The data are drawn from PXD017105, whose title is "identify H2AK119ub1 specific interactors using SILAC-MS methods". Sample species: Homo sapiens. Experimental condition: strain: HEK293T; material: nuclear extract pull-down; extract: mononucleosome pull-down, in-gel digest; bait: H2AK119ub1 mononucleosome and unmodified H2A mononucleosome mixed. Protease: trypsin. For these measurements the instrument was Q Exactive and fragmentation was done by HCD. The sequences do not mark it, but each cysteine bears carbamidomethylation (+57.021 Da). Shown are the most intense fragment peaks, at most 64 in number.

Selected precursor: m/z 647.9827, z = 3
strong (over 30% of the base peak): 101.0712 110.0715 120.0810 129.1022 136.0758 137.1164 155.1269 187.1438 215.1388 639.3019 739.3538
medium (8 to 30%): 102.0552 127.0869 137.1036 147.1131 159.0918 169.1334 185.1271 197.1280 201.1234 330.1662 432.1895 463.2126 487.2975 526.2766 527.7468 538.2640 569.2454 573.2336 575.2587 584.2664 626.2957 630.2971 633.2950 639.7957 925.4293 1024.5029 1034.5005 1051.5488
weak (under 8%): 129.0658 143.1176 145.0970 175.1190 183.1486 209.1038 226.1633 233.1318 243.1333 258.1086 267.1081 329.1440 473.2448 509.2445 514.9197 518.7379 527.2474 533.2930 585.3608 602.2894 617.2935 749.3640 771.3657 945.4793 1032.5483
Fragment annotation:
mz,ion
185.1271,y_1 +R(+10.01)
432.1895,y_3 +CS
569.2454,y_4 +H
739.3538,y_6 +GL
925.4293,y_7 +W
463.2126,y_7++
1024.5029,y_8 +V
771.3657,y_12++
215.1388,b_2 +TL
330.1662,b_3 +D
538.2640,b_5 +AH
602.2894,b_10++
197.1280,b_2-H2O
187.1438,a_2
102.0552,immonium E
110.0715,immonium H
159.0918,immonium W
Sequence: TLDAHEDK(+8.01)VWGLHCSR(+10.01) (0.99)
Molecular formula: C70[13C]12H126N20[15N]6O26S | Monoisotopic mass: 1940.9282 Da | Precursor error: -1.0 ppm | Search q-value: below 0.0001 | Protein's organism: Homo sapiens | Precursor neutral mass: 1940.926 Da | Residues the ladder does not order: T1-L2, E6-K8, G11-L12, C14-S15